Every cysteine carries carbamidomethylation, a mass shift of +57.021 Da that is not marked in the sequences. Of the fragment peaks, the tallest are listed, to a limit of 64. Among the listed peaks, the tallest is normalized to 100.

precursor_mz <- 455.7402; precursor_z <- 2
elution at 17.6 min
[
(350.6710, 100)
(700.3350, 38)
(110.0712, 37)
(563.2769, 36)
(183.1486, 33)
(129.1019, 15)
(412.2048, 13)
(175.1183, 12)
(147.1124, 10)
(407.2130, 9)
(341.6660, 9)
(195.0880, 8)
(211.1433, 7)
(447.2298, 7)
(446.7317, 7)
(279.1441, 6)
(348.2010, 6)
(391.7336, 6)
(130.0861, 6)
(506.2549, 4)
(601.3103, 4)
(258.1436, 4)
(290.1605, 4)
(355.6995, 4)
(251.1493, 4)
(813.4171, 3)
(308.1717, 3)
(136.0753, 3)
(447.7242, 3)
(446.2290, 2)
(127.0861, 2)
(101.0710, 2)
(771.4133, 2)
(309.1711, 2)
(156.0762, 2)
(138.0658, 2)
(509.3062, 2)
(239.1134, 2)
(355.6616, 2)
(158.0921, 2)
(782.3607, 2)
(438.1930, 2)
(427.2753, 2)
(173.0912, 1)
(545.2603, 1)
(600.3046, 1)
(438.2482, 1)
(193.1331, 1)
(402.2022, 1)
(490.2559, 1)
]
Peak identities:
175.1183,y1
506.2549,y4
563.2769,y5
700.3350,y6
350.6710,y6++
813.4171,y7
407.2130,y7++
211.1433,b2
348.2010,b3
158.0921,y1-NH3
545.2603,y5-H2O
341.6660,y6-H2O++
193.1331,b2-H2O
183.1486,a2
446.7317,parent-H2O++
447.2298,parent-NH3++
195.0880,internal-HG
251.1493,internal-IH
308.1717,internal-IHG
110.0712,H immonium
Suggested sequence: PIHGTTER 0.99
Chemical formula: C38H63N13O13
Calculated mass: 909.4668 Da
Explained intensity: 75%
Cleavages seen: 5 of 7
From protein: SPATS2-like protein (SPATS2L, Q9NUQ6)
Position in protein: 166-173
Residues whose order the peaks leave open: T5-E7

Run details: The sample under study is from Homo sapiens. Conditions of this sample: material: primary fallopian tube epithelial cells. The protein sample was treated with trypsin for digestion. Fragmentation mode: HCD.